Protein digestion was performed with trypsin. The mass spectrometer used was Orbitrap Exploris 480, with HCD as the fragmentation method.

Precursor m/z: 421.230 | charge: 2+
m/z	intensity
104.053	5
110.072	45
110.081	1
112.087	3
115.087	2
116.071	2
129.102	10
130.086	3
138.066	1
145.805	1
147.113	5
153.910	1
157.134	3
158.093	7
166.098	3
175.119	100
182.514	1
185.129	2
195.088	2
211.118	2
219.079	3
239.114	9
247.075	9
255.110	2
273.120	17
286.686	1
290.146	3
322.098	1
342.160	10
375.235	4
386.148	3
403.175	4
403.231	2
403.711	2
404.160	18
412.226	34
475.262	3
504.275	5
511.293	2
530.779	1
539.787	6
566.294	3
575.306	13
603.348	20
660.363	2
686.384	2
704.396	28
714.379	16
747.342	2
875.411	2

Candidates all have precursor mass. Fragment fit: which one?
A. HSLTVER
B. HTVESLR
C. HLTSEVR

Option B.

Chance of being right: 99%
Ions assigned: 175.119 y1 | 375.235 y3 | 504.275 y4 | 603.348 y5 | 704.396 y6 | 239.114 b2 | 158.093 y1-NH3 | 686.384 y6-H2O | 211.118 a2 | 412.226 precursor-H2O²⁺ | 110.072 imm. H | 112.087 imm. R-NH3